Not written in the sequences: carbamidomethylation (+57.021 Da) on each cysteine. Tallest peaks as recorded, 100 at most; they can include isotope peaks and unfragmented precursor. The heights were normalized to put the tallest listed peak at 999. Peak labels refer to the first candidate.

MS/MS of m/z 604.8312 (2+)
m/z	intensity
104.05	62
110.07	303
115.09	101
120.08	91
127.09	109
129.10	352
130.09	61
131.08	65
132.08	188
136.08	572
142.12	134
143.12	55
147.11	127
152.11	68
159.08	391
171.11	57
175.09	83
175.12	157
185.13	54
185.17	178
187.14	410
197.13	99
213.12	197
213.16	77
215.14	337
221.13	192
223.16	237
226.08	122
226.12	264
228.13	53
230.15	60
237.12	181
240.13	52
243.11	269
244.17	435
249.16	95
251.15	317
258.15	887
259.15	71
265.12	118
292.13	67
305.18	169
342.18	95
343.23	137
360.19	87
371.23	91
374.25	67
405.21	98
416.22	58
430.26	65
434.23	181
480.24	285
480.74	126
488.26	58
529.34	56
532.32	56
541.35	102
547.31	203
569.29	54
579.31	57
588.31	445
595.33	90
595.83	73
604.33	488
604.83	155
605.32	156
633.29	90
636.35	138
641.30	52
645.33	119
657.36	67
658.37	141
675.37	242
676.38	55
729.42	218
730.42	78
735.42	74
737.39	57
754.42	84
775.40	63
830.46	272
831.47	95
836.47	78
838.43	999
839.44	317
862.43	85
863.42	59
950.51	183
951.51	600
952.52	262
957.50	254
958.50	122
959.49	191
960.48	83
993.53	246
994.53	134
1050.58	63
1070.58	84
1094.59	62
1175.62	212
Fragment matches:
- 147.11: y1 +K
- 305.18: y3 +GT
- 434.23: y4 +E
- 547.31: y5 +I
- 675.37: y6 +Q
- 838.43: y7 +Y
- 951.51: y8 +I
- 1050.58: y9 +V
- 159.08: b2 +TG
- 258.15: b3 +V
- 371.23: b4 +I
- 129.10: y1-H2O
- 130.09: y1-NH3
- 416.22: y4-H2O
- 657.36: y6-H2O
- 240.13: b3-H2O
- 131.08: a2
- 230.15: a3
- 343.23: a4
- 604.83: prec 2+
- 405.21: internal IYQ
- 136.08: Imm-Y
- 259.15: b3 13C
- 676.38: y6 13C
- 839.44: y7 13C
- 952.52: y8 13C
Match: TGVIYQIEGTK
Estimated confidence: confident
Mods: none
Formula: C54H89N13O18
Monoisotopic mass: 1207.6449 Da
Precursor mass error: +2.5 ppm
Matched intensity: 37%
Backbone bonds with an ion: 8 of 10
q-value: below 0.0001
Precursor neutral mass: 1207.648 Da
Residues the ladder does not order: T1-G2, G9-T10
Further peaks fit a co-eluting peptide: NQVALNPQNTVFDAKR (3+, m/z 605.66): y1 175.12, b2 243.11, b3 342.18, y3 374.25, y5 636.35, y6 735.42, b7 737.39, y7 836.47, y8 950.51, y10 1175.62

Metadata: Sample origin: Mus musculus. MTBE/MeOH/NH4Cl extraction; protein pellet lysed in urea, reduced, alkylated, trypsin digested, C18 desalted; nanoLC Q Exactive HF-X, DDA, positive mode. The sample: genotype: wild type; health: healthy. Proteins were digested with trypsin. These are HCD spectra acquired on Q Exactive HF-X.